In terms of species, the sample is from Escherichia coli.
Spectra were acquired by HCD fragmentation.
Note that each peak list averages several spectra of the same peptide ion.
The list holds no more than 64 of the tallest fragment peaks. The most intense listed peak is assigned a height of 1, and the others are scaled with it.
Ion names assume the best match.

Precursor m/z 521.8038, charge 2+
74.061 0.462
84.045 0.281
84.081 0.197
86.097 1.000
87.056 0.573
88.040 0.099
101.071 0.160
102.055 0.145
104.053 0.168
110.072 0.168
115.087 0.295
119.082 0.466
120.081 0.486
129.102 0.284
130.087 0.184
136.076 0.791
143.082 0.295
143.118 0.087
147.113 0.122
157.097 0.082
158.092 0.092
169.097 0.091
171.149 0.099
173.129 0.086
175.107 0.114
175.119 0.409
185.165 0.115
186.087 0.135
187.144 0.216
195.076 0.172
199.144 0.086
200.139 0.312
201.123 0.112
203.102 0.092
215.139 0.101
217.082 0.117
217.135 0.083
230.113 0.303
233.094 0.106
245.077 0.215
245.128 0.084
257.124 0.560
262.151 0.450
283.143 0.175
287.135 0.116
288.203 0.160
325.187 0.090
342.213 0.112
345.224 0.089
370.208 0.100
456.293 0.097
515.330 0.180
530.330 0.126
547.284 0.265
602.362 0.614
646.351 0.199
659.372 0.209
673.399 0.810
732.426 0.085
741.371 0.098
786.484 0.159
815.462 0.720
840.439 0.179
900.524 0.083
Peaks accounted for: 86.10 (L/I immonium), 87.06 (N immonium), 115.09 (a2), 143.08 (b2), 158.09 (y1-NH3), 175.12 (y1), 257.12 (b3), 288.20 (y2), 342.21 (a4), 345.22 (y3), 370.21 (b4), 515.33 (y5), 602.36 (y6), 673.40 (y7), 786.48 (y8), 900.52 (y9)
ID: AANLASGLGLR, probability 0.99
Modified residues: none
Molecular formula: C44H79N15O14
Matched intensity: 36%
Stretches of unproven order: G7-L8